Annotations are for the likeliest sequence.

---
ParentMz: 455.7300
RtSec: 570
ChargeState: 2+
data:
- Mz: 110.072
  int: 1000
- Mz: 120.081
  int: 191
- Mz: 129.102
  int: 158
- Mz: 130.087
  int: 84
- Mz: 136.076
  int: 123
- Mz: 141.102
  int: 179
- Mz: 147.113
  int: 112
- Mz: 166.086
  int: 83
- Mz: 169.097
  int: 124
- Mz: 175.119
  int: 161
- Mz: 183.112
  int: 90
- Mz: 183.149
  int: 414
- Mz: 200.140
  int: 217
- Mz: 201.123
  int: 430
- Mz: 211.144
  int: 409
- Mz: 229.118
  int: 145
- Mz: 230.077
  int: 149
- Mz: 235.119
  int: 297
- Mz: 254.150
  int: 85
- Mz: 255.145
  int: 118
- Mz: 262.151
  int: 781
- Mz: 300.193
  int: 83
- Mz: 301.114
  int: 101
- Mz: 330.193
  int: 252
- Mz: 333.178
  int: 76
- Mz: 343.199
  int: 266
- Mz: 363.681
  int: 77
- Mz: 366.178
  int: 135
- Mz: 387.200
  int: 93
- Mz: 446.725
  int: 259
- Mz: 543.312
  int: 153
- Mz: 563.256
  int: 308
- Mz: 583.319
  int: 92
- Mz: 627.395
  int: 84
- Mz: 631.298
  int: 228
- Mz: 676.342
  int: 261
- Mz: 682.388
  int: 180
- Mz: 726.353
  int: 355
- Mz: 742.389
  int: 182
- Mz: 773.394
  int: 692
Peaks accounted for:
- 110.072: imm(H)
- 262.151: y2
- 773.394: y6
- 183.149: internal-PL-CO
- 211.144: internal-PL
- 563.256: y4
- 235.119: b2
- 676.342: y5
- 446.725: precursor-H2O(2+)
- 330.193: b3-H2O
- 631.298: b5-H2O
- 175.119: y1
- 387.200: y6(2+)
Top candidate: HPLWDSR
ID confidence: secure, 98%
Mods: none; Elemental formula: C41H59N13O11; Monoisotopic mass: 909.4457 Da; Error: -0.3 ppm; Bonds covered: 5 of 6; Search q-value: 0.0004; Organism: Saccharomyces cerevisiae; Precursor neutral mass: 909.445 Da; Order not fixed by the main ion series: W4-D5

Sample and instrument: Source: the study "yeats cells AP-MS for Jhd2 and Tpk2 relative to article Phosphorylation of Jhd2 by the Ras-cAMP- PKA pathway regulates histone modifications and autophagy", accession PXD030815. Sample organism: Saccharomyces cerevisiae. Yeast grown in YPD to OD600 1.0; bead-beater lysis; anti-FLAG or IgG bead pull-down of tagged bait; on-bead reduction, alkylation, trypsin digestion; C18 desalting; nanoLC (PepMap C18, 70 min gradient) on Q Exactive HF, DDA; Proteome Discoverer search with phosphosites. Sample details: material: affinity-purified protein complexes from cell lysate; medium: YPD rich medium; time: grown to OD600 1.0; extract: anti-FLAG or IgG bead affinity purification, on-bead trypsin digest. Proteins were cut into peptides with trypsin. Recorded with HCD fragmentation (instrument: Q Exactive HF).